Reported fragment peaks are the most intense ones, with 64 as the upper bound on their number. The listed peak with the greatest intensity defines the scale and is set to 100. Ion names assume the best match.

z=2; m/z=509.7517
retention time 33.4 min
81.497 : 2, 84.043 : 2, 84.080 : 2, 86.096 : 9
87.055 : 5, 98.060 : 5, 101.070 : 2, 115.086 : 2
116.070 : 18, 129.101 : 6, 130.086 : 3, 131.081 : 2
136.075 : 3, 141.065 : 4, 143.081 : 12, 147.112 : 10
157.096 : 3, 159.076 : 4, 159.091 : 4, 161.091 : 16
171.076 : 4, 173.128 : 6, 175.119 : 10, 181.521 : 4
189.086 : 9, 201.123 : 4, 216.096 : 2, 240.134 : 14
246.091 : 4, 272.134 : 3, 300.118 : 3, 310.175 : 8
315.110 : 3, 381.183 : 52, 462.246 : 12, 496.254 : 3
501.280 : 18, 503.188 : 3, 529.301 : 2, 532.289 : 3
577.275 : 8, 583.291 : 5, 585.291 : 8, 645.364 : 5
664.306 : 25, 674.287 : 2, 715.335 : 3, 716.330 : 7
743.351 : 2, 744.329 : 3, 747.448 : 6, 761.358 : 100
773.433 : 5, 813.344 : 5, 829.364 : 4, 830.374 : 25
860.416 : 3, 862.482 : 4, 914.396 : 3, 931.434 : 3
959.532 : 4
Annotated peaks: y1 (175.12), y3 (462.25), y4 (577.28), y5 (664.31), y6 (761.36), y6^2 (381.18), b2 (159.08), y6-H2O (743.35), y6-NH3 (744.33), b2-H2O (141.07), b3-H2O (240.13), a2 (131.08), int(TV-CO) (173.13), int(TV) (201.12), int(PSD) (300.12), Imm-W (159.09)
Sequence: GTVPSDWTR
How sure: 0.99
Formula: C44H67N13O15
Theoretical neutral mass: 1017.4880 Da
Share of listed intensity explained: 50%
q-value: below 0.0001
Organism: Toxoplasma gondii

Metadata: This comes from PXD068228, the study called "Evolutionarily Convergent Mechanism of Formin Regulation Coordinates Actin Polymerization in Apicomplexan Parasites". This sample is of Toxoplasma gondii ME49 origin. Conditions of this sample: strain: ME49; extract: in-gel tryptic digest. Digestion was done with trypsin. Spectra were acquired on Orbitrap Eclipse.